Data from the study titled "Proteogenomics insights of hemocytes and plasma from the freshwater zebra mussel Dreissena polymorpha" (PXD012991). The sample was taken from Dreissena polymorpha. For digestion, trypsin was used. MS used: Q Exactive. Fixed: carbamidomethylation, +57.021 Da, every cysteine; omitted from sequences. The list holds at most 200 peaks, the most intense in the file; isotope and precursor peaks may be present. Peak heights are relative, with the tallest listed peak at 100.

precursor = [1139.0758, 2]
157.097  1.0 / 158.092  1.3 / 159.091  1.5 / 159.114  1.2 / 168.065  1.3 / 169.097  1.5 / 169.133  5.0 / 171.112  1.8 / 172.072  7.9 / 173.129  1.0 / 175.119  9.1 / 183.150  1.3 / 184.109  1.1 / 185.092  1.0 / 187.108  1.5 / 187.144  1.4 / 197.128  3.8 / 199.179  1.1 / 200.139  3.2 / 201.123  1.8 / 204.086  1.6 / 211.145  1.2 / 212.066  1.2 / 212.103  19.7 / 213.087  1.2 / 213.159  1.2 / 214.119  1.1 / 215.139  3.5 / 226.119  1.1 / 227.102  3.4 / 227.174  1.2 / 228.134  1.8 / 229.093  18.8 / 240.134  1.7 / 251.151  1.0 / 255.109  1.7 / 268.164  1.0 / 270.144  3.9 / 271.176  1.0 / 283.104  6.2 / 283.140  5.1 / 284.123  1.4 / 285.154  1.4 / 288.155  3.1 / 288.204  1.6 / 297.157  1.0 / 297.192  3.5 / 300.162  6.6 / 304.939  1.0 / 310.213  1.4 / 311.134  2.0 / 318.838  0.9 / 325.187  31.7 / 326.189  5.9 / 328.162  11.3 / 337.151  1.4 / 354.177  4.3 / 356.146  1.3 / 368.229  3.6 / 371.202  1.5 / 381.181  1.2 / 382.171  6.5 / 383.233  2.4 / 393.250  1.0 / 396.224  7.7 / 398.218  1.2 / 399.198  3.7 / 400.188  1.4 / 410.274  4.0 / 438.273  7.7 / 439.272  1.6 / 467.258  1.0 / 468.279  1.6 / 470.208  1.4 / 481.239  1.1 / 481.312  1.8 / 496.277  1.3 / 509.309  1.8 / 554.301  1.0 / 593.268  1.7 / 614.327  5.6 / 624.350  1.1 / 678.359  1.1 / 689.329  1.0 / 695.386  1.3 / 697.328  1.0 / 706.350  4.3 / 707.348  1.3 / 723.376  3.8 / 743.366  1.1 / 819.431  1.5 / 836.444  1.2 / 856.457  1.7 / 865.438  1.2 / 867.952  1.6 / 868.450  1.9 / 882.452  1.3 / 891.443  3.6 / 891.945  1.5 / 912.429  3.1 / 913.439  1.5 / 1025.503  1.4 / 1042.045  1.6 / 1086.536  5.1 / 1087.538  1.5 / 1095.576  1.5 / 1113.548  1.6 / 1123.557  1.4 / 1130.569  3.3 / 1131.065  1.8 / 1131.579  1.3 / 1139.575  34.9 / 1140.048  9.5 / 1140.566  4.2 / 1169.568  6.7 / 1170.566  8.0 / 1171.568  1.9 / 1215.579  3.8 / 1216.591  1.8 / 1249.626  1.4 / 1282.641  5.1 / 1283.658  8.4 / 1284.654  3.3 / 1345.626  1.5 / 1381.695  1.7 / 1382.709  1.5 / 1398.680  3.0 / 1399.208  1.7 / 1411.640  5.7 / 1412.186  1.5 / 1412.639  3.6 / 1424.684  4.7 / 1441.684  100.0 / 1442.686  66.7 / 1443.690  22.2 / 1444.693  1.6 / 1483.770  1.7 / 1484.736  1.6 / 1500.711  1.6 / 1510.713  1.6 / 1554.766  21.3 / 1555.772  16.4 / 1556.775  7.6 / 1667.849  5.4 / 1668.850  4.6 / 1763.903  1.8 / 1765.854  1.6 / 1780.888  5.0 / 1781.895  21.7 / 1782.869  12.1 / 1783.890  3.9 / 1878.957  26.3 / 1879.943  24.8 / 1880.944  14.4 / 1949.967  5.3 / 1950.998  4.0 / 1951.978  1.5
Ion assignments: y1+ +R 175.119, y2+ +L 288.204, y4+ +YY 614.327, y5+ +E 743.366, y6+ +L 856.457, y8+ +TE 1086.536, y9+ +E 1215.579, y11+ +PE 1441.684, y12+ +I 1554.766, y13+ +I 1667.849, y14+ +N 1781.895, y14++ 891.443, y15+ +P 1878.957, y16+ +A 1949.967, b2+ +NG 172.072, b3+ +G 229.093, b4+ +V 328.162, b5+ +A 399.198, b8+ +PNI 723.376, y1-NH3+ 158.092, y2-NH3+ 271.176, y14-H2O+ 1763.903, y14-H2O++ 882.452, b3-NH3+ 212.066, b4-NH3+ 311.134, b5-NH3+ 382.171, b7-NH3+ 593.268, b8-NH3+ 706.350, b9-NH3+ 819.431, a5+ 371.202, a8+ 695.386, p-NH3++ 1130.569, internal-GV 157.097, internal-AP 169.097, internal-VA 171.112, internal-IP-CO 183.150, internal-PN-CO 184.109, internal-II-CO 199.179, internal-NI-CO 200.139, internal-IP 211.145, internal-PN 212.103, internal-GGV 214.119, internal-PE 227.102, internal-II 227.174, internal-NI 228.134, internal-VAP 268.164, internal-APN 283.140, internal-GGVA 285.154, internal-PNI 325.187, internal-PEE 356.146, internal-APNI 396.224, internal-PNII 438.273, internal-PNI M+1 326.189, b8-NH3+ M+1 707.348, y14++ M+1 891.945, y8+ M+1 1087.538, p-NH3++ M+1 1131.065, y9+ M+1 1216.591, y11+ M+1 1442.686, y11+ M+2 1443.690, y11+ M+3 1444.693, y12+ M+1 1555.772, y12+ M+2 1556.775, y13+ M+1 1668.850
Best candidate: NGGVAPNIIPEETELEYYLR, probability 99%
Modified residues: none
Calculated monoisotopic mass: 2276.1325 Da
Precursor error: +2.0 ppm
Protein match: Peptidase M20 domain-containing protein 2 (DPMN_051148, A0A9D4CHD2)
Protein positions: 227-246
Organism: Dreissena polymorpha
Observed mass: 2276.137 Da
Stretches of unproven order: N1-G2, P10-E11, T13-E14